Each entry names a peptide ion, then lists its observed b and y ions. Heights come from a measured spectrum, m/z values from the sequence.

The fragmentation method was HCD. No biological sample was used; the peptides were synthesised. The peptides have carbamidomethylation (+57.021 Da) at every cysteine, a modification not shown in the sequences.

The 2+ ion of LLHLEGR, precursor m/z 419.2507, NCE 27
> 227.175	30 = b2
> 232.140	60 = y2
> 306.167	1000 = y5^2
> 361.183	100 = y3
> 362.709	180 = y6^2
> 364.234	120 = b3
> 474.267	270 = y4
> 611.326	270 = y5
> 724.410	20 = y6

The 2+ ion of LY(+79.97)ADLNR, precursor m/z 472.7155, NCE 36
> 175.119	410 = y1
> 289.162	130 = y2
> 357.121	310 = b2
> 402.246	850 = y3
> 428.158	40 = b3
> 517.273	230 = y4
> 543.185	70 = b4
> 588.310	1000 = y5
> 831.340	730 = y6

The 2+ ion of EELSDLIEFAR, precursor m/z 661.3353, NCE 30
> 175.119	90 = y1
> 246.156	120 = y2
> 259.092	720 = b2
> 372.177	90 = b3
> 393.224	290 = y3
> 459.209	20 = b4
> 522.267	820 = y4
> 532.293	20 = y9^2
> 574.235	50 = b5
> 635.351	800 = y5
> 687.320	40 = b6
> 748.435	470 = y6
> 863.462	560 = y7
> 950.494	1000 = y8
> 1063.578	500 = y9
> 1192.621	20 = y10

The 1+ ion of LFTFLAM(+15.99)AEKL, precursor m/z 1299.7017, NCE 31
> 260.197	490 = y2
> 261.160	510 = b2
> 362.207	1000 = b3
> 509.276	390 = b4
> 607.312	720 = y5
> 622.360	520 = b5
> 678.349	700 = y6
> 693.397	500 = b6
> 1039.549	410 = y9

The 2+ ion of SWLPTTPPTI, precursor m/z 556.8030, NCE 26
> 132.102	110 = y1
> 233.150	20 = y2
> 274.119	770 = b2
> 330.202	60 = y3
> 387.203	200 = b3
> 427.255	1000 = y4
> 528.303	70 = y5
> 686.351	100 = b6
> 726.403	410 = y7
> 839.487	60 = y8
> 981.504	60 = b9

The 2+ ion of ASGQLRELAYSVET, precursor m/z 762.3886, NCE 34
> 120.066	283 = y1
> 159.076	100 = b2
> 249.108	250 = y2
> 344.156	83 = b4
> 348.177	33 = y3
> 371.696	50 = b7^2
> 428.238	133 = b8^2
> 457.241	33 = b5
> 463.756	133 = b9^2
> 545.288	33 = b10^2
> 588.804	83 = b11^2
> 613.342	117 = b6
> 742.384	233 = b7
> 855.468	517 = b8
> 926.505	1000 = b9
> 1067.537	33 = y9
> 1089.569	550 = b10
> 1176.601	700 = b11
> 1180.621	17 = y10
> 1275.669	317 = b12
> 1404.712	33 = b13

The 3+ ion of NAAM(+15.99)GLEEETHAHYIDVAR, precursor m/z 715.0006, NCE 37
> 175.119	490 = y1
> 186.087	850 = b2
> 246.156	170 = y2
> 257.124	500 = b3
> 345.224	930 = y3
> 404.160	50 = b4
> 437.233	130 = y7^2
> 460.251	320 = y4
> 472.751	40 = y8^2
> 541.281	160 = y9^2
> 573.336	340 = y5
> 591.804	230 = y10^2
> 656.326	180 = y11^2
> 720.847	300 = y12^2
> 736.399	680 = y6
> 785.368	410 = y13^2
> 841.910	110 = y14^2
> 870.421	500 = y15^2
> 873.458	1000 = y7
> 943.939	50 = y16^2
> 944.495	860 = y8
> 1081.554	420 = y9
> 1182.601	210 = y10
> 1311.644	120 = y11
> 1440.687	100 = y12
> 1569.729	60 = y13
> 1570.659	50 = b14